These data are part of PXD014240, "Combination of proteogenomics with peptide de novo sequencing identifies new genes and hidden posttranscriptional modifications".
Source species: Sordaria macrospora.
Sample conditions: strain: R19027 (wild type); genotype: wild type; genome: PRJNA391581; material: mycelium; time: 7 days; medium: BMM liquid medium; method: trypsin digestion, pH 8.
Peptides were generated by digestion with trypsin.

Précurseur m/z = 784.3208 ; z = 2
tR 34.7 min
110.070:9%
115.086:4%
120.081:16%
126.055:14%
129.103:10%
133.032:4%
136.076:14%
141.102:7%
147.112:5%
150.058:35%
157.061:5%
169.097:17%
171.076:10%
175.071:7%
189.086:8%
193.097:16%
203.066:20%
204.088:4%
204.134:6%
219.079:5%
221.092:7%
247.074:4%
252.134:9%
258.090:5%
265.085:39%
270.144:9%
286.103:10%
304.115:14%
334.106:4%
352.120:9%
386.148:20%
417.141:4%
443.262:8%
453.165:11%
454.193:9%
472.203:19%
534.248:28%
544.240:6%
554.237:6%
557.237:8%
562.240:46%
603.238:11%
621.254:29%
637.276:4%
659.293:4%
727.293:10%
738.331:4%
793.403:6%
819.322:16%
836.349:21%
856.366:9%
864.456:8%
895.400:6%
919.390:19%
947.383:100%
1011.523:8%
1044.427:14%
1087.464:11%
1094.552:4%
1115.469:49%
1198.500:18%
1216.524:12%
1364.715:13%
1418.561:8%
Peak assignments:
- 110.070: immonium H
- 120.081: immonium F
- 136.076: immonium Y
- 141.102: internal PA-CO
- 150.058: y1+
- 169.097: internal PA
- 171.076: internal TS-H2O
- 175.071: internal SD-CO
- 189.086: internal TS
- 193.097: a2+
- 203.066: internal SD
- 221.092: b2+
- 247.074: y2-H2O+
- 252.134: internal PAT-H2O
- 258.090: internal PC(cam)
- 265.085: y2+
- 270.144: internal PAT
- 286.103: internal TSD-H2O
- 304.115: internal TSD
- 334.106: y3-H2O+
- 352.120: y3+
- 386.148: internal PC(cam)Q
- 453.165: y4+
- 472.203: internal PATSD
- 534.248: a5+
- 554.237: internal PC(cam)QPA
- 562.240: b5+
- 603.238: y6-H2O+
- 621.254: y6+
- 659.293: b6+
- 819.322: b7+
- 919.390: a8+
- 947.383: b8+
- 1044.427: b9+
- 1115.469: b10+
- 1198.500: b11-H2O+
- 1216.524: b11+
Interpretation: GYFGHPC(cam)QPATSDM (high)
Formula: C67H94N18O22S2; Theoretical neutral mass: 1566.6231 Da; Bonds covered: 10 of 13; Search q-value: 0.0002; Protein's organism: Sordaria macrospora; Observed mass: 1566.627 Da; Stretches of unproven order: G1-Y2, F3-H5